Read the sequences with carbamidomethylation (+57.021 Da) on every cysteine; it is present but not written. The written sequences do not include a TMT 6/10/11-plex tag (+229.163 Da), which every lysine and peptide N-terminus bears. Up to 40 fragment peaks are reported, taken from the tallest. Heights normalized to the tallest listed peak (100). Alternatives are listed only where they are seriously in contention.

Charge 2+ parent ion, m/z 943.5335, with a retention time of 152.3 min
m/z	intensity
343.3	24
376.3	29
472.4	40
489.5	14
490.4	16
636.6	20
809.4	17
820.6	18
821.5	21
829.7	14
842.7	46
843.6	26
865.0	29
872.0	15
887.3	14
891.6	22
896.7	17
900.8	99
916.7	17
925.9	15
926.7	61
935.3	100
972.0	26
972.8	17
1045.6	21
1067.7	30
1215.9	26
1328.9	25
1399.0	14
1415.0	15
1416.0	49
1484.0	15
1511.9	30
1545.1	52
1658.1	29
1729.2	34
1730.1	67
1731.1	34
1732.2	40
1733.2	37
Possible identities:
- IESLNEEIAFLK with a sodium ion in place of a proton (+21.982 Da); the site is not settled - 90%
Fragment ions: b1 (343.3) | y1 (376.3) | b2 (472.4) | y2 (489.5) | y3 (636.6) | y5 (820.6) | y10 (1415.0)

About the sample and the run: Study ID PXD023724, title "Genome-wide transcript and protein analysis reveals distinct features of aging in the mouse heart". The sample material stems from Mus musculus. Recorded for this sample: strain: Diversity Outbred; material: heart; mixed in run: 10 mice of ages 6, 12 and 18 months, both sexes. The digest was prepared with trypsin. Acquired on Orbitrap Fusion with CID. Fragment masses are of low resolution, good to about 0.5 m/z.